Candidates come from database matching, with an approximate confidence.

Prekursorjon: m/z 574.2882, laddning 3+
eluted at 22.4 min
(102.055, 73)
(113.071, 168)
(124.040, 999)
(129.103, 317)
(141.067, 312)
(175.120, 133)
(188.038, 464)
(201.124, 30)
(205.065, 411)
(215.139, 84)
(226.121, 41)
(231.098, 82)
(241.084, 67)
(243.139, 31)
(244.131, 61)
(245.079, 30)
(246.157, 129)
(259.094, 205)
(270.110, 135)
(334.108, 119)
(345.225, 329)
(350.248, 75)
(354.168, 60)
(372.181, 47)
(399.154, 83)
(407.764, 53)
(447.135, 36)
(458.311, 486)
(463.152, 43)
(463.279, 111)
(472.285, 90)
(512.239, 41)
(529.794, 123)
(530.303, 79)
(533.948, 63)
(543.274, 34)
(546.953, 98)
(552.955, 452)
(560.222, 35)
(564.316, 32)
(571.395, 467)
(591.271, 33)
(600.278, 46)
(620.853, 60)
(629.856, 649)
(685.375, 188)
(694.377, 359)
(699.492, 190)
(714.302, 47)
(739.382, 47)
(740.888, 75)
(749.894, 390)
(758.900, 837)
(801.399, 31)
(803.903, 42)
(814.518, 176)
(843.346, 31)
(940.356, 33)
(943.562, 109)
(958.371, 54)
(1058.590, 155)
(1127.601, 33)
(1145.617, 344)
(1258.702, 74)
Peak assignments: y1 +R at 175.120 | y2 +A at 246.157 | y3 +V at 345.225 | y4 +I at 458.311 | y5 +L at 571.395 | y6 +K at 699.492 | y6^2 at 350.248 | y7 +D at 814.518 | y7^2 at 407.764 | y8 +E at 943.562 | y8^2 at 472.285 | y9 +D at 1058.590 | y9^2 at 529.794 | y10 +S at 1145.617 | y11 +L at 1258.702 | y11^2 at 629.856 | y12^2 +E at 694.377 | y13^2 +E at 758.900 | b2 +GM(ox) at 205.065 | b3 +E at 334.108 | b4 +E at 463.152 | y8-18^2 at 463.279 | y10-18 at 1127.601 | y11-18^2 at 620.853 | y12-18^2 at 685.375 | y13-18^2 at 749.894 | b2-64 at 141.067 | b3-64 at 270.110 | b4-64 at 399.154 | b5-64 at 512.239 | b7-64 at 714.302 | b8-64 at 843.346 | b9-64 at 958.371 | precursor-64^3 at 552.955 | internal LS at 201.124 | internal EE-28 at 231.098 | internal EE-18 at 241.084 | internal DK at 244.131 | internal DE at 245.079 | internal EE at 259.094 | internal EEL-18 at 354.168 | internal EEL at 372.181 | internal SDED at 447.135 | E immonium at 102.055
Match: GM(ox)EELSDEDKLIVAR
How sure: 99%
Mass error: +4.6 ppm
Matched intensity: 74%
Cleavages seen: 13 of 14
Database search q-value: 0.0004
Order not shown by the fragments: G1-M2

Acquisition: Sample origin: Desulfofundulus sp. TPOSR. Experimental condition: strain: TPOSR (DSM 110707); genome: GCF_011393055.1; material: cells; time: mid-exponential phase. The proteins underwent trypsin digestion. Mass spectrometer Orbitrap Exploris 480, fragmentation HCD.